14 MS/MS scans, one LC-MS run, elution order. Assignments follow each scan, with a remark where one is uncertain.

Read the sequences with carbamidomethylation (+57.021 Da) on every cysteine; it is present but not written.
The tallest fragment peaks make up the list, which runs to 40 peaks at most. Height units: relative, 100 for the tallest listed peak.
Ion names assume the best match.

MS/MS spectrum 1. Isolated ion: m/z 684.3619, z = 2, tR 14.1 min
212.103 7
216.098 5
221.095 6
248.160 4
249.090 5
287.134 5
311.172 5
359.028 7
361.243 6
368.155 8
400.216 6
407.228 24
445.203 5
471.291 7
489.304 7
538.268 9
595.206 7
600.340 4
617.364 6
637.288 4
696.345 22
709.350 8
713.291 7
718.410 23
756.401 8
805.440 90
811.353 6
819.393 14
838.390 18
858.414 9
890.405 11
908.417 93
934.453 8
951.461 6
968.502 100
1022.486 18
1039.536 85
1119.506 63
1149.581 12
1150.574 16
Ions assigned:
| m/z | ion |
|---|---|
| 248.160 | y2+ +TK |
| 361.243 | y3+ +L |
| 489.304 | y4+ +Q |
| 617.364 | y5+ +Q |
| 718.410 | y6+ +T |
| 805.440 | y7+ +S |
| 968.502 | y8+ +Y |
| 1039.536 | y9+ +A |
| 400.216 | b4+ |
| 471.291 | y4-H2O+ |
| 600.340 | y5-NH3+ |
| 951.461 | y8-NH3+ |
| 1149.581 | y10-H2O+ |
| 1150.574 | y10-NH3+ |
| 311.172 | b3-H2O+ |
| 216.098 | int(SQ) |
| 287.134 | int(SQA) |
| 445.203 | int(STQQ) |
What it could be: {"LSQAYSTQQLTK": "99%"}
Modified residues: none
Share of listed intensity explained: 52%
Backbone bonds with an ion: 8 of 11

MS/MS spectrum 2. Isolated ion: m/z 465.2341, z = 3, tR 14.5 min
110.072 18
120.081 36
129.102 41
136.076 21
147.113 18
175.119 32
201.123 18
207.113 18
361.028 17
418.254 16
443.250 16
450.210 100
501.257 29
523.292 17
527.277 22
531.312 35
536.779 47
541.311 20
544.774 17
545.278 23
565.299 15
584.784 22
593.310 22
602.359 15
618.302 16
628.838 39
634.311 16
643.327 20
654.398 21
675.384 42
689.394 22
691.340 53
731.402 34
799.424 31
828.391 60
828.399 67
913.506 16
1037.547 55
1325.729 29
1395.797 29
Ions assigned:
| m/z | ion |
|---|---|
| 147.113 | y1+ +K |
| 541.311 | y5+ |
| 654.398 | y6+ +L |
| 544.774 | y10++ |
| 618.302 | y11++ +F |
| 129.102 | y1-H2O+ |
| 523.292 | y5-H2O+ |
| 110.072 | Imm-H |
| 120.081 | Imm-F |
| 545.278 | y10++ isotope |
What it could be: {"ASFGETM(ox)LHTVGK": "90%"}
Modified residues: oxidation on M7
Share of listed intensity explained: 19%
Backbone bonds with an ion: 5 of 12

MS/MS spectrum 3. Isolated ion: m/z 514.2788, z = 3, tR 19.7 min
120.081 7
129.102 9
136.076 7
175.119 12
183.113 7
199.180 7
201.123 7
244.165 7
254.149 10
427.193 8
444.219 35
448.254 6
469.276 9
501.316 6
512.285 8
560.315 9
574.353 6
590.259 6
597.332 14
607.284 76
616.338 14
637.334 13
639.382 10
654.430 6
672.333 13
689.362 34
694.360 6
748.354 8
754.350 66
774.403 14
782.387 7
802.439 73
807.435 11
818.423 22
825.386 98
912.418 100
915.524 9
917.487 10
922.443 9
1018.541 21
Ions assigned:
| m/z | ion |
|---|---|
| 574.353 | y5+ |
| 818.423 | y7+ +ED |
| 917.487 | y8+ +V |
| 1018.541 | y9+ +T |
| 129.102 | y1-H2O+ |
| 689.362 | b14-NH3++ |
What it could be: {"TGPPAVTVEDADKLK": "90%"}
Modified residues: none
Share of listed intensity explained: 13%
Backbone bonds with an ion: 4 of 14
Looks chimeric with: LSAFYGPDR, 2+, precursor 513.26. Ions: y1+ 175.119, b2+ 201.123, y4+ 444.219, y5+ 607.284, y6+ 754.350, y7+ 825.386, y8+ 912.418

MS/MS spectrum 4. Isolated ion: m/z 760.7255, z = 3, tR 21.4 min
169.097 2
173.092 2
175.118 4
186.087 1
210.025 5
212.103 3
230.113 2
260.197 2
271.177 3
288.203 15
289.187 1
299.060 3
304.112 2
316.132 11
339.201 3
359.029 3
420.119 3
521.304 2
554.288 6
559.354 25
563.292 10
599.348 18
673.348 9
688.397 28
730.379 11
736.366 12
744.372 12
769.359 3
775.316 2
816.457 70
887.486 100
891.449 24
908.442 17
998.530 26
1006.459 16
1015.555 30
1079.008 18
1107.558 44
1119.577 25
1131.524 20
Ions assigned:
| m/z | ion |
|---|---|
| 175.118 | y1+ +R |
| 288.203 | y2+ +L |
| 559.354 | y5+ +SAL |
| 688.397 | y6+ +E |
| 816.457 | y7+ +Q |
| 887.486 | y8+ +A |
| 1015.555 | y9+ +Q |
| 173.092 | b2+ +AT |
| 230.113 | b3+ +G |
| 736.366 | b9+ |
| 271.177 | y2-NH3+ |
| 998.530 | y9-NH3+ |
| 212.103 | b3-H2O+ |
| 186.087 | int(GQ) |
What it could be: {"ATGAGAAHVATTAGQQAQESALLR": "90%"}
Modified residues: none
Share of listed intensity explained: 54%
Backbone bonds with an ion: 10 of 23

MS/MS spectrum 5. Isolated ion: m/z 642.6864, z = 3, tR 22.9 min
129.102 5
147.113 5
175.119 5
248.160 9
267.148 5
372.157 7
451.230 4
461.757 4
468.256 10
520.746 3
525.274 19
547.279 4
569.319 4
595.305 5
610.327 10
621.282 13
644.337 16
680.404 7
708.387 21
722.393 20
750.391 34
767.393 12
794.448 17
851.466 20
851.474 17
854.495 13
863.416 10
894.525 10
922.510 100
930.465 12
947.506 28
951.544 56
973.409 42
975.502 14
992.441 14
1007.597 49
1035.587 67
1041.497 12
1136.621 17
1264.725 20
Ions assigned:
| m/z | ion |
|---|---|
| 147.113 | y1+ +K |
| 854.495 | y8+ |
| 951.544 | y9+ +P |
| 525.274 | b5+ |
| 750.391 | b7+ +PQ |
| 975.502 | b10+ +PGA |
| 129.102 | y1-H2O+ |
| 722.393 | a7+ |
| 947.506 | a10+ |
What it could be: {"AARPEPQPGAPPETLGIPK": "90%"}
Modified residues: none
Share of listed intensity explained: 26%
Backbone bonds with an ion: 5 of 18
Looks chimeric with: RVPDAALAGALTK, 2+, precursor 641.88. Ions: y2+ 248.160, b4+ 468.256, b6+ 610.327, b8+ 794.448, b9+ 851.474, b10+ 922.510, b11+ 1035.587

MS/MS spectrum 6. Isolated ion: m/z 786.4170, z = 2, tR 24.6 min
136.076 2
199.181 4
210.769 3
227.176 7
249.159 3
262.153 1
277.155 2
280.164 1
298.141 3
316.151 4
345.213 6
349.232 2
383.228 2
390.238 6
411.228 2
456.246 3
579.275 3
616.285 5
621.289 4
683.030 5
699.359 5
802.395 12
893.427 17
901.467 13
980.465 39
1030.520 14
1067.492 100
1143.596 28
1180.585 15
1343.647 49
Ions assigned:
| m/z | ion |
|---|---|
| 345.213 | y3+ +PTK |
| 802.395 | y7+ |
| 901.467 | y8+ +V |
| 1030.520 | y9+ +E |
| 1143.596 | y10+ +L |
| 316.151 | b3+ +VDT |
| 456.246 | y4-NH3+ |
| 298.141 | b3-H2O+ |
| 411.228 | b4-H2O+ |
What it could be: {"VDTILEVSQNQPTK": "90%"}
Modified residues: none
Share of listed intensity explained: 24%
Backbone bonds with an ion: 6 of 13

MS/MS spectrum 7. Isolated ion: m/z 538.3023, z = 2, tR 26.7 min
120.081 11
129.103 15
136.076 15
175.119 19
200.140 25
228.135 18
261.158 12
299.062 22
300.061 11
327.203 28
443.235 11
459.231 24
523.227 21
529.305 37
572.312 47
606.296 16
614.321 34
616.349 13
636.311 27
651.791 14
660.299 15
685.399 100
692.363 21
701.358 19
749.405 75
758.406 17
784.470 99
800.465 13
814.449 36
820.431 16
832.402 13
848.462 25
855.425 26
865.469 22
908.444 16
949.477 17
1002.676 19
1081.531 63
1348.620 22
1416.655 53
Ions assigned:
| m/z | ion |
|---|---|
| 175.119 | y1+ +R |
| 523.227 | y5+ |
| 636.311 | y6+ +I |
| 749.405 | y7+ +L |
| 848.462 | y8+ +V |
| 228.135 | b2+ +NL |
| 327.203 | b3+ +V |
| 814.449 | b8+ |
| 459.231 | y5-CH4SO+ |
| 572.312 | y6-CH4SO+ |
| 685.399 | y7-CH4SO+ |
| 784.470 | y8-CH4SO+ |
| 200.140 | a2+ |
What it could be: {"NLVLIGM(ox)GSR": "99%"}
Modified residues: oxidation on M7
Share of listed intensity explained: 49%
Backbone bonds with an ion: 6 of 9

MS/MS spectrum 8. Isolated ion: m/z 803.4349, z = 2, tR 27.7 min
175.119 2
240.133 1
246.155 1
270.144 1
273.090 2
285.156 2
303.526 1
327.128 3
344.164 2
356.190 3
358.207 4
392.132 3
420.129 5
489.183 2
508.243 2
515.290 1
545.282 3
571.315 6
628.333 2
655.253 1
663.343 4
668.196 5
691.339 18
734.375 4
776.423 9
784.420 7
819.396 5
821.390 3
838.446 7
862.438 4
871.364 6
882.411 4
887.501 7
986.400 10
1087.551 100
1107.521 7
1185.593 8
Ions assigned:
| m/z | ion |
|---|---|
| 358.207 | y4+ |
| 838.446 | y9+ |
| 285.156 | b3+ +NAV |
| 356.190 | b4+ +A |
What it could be: {"NAVAVLEAPNPTAPGGK": "90%"}
Modified residues: none
Share of listed intensity explained: 6%
Backbone bonds with an ion: 4 of 16

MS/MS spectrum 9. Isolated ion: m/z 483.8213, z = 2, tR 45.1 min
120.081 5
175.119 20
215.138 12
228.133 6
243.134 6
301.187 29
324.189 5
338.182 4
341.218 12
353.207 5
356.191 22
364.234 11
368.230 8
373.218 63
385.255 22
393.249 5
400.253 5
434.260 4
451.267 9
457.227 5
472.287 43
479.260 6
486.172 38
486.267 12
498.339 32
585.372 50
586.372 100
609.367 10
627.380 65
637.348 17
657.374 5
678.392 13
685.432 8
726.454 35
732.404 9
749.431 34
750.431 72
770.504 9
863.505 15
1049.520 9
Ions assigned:
| m/z | ion |
|---|---|
| 301.187 | y3+ +PGK |
| 400.253 | y4+ +V |
| 341.218 | b3+ +ILN |
| 324.189 | b3-NH3+ |
What it could be: {"ILNLIVPGK": "90%"}
Modified residues: none
Share of listed intensity explained: 6%
Backbone bonds with an ion: 3 of 8

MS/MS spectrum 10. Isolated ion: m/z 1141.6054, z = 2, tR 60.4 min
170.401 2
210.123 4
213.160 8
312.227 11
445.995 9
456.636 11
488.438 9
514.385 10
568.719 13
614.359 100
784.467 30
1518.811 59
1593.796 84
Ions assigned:
| m/z | ion |
|---|---|
| 614.359 | y6+ |
| 784.467 | y8+ +AV |
| 213.160 | b2+ +VL |
| 312.227 | b3+ +V |
What it could be: {"VLVLEAGPTGDAM(ox)EVAVPAGITR": "60%", "something else": "40%"}

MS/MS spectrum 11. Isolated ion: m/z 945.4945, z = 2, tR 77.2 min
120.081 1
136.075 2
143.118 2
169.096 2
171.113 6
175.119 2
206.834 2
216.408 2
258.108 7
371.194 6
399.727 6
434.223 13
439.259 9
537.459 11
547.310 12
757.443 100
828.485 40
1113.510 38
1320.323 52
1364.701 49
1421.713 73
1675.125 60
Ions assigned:
| m/z | ion |
|---|---|
| 434.223 | y4+ |
| 547.310 | y5+ +I |
| 757.443 | y7+ +PI |
| 828.485 | y8+ +A |
| 171.113 | b2+ +VA |
| 143.118 | a2+ |
| 258.108 | int(AAD) |
| 371.194 | int(AADL) |
| 136.075 | Imm-Y |
What it could be: {"VAADLGGSDYLAPIIDATK": "90%"}
Modified residues: none
Share of listed intensity explained: 38%
Backbone bonds with an ion: 5 of 18

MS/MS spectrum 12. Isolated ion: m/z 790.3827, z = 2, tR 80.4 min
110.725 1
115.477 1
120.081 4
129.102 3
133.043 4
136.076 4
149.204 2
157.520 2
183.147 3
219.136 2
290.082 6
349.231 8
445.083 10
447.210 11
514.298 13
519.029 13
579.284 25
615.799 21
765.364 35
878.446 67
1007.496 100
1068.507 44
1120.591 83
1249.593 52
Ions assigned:
| m/z | ion |
|---|---|
| 579.284 | y5+ |
| 765.364 | y6+ +W |
| 878.446 | y7+ +L |
| 1007.496 | y8+ +E |
| 1120.591 | y9+ +L |
| 290.082 | int(CE) |
| 120.081 | Imm-F |
| 133.043 | Imm-C(cam) |
What it could be: {"VACELELWGEAFR": "90%"}
Modified residues: only the fixed ones
Share of listed intensity explained: 63%
Backbone bonds with an ion: 5 of 12

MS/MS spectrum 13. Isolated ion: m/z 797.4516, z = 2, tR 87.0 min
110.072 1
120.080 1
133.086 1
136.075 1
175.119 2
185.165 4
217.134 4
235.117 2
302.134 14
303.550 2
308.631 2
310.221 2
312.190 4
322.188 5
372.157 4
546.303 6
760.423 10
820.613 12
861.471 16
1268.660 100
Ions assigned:
| m/z | ion |
|---|---|
| 175.119 | y1+ +R |
| 546.303 | y6+ |
| 760.423 | y8+ +TI |
| 861.471 | y9+ +T |
| 1268.660 | y12+ +PFY |
| 185.165 | a2+ |
| 120.080 | Imm-F |
| 136.075 | Imm-Y |
What it could be: {"VLIPFYTTIASAAAR": "90%"}
Modified residues: none
Share of listed intensity explained: 73%
Backbone bonds with an ion: 5 of 14

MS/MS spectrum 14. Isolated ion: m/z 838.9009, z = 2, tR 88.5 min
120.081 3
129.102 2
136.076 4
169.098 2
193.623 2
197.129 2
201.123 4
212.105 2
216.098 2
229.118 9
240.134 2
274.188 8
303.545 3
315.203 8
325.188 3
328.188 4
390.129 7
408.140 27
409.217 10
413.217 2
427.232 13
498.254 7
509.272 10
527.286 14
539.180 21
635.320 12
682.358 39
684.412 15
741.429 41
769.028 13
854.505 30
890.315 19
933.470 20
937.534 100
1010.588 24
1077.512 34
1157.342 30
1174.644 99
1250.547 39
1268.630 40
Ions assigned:
| m/z | ion |
|---|---|
| 509.272 | y4+ |
| 1250.547 | y10+ |
| 229.118 | b2+ +DL |
| 328.188 | b3+ +V |
| 129.102 | y1-H2O+ |
| 201.123 | a2+ |
| 120.081 | Imm-F |
| 136.076 | Imm-Y |
What it could be: {"DLVVDMANFYAQYK": "90%"}
Modified residues: none
Share of listed intensity explained: 10%
Backbone bonds with an ion: 4 of 13

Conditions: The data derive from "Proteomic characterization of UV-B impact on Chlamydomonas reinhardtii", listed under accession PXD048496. Derived from Chlamydomonas reinhardtii. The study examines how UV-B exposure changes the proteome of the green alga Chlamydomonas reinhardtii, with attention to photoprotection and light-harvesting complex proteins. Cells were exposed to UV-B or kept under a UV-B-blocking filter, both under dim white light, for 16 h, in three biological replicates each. Experimental condition: material: cells, membrane-enriched pellet; treatment: UV-B; time: 16 h; medium: High Salt Medium. Proteins were subjected to digestion with trypsin. Measurements were performed with Q Exactive HF as the instrument.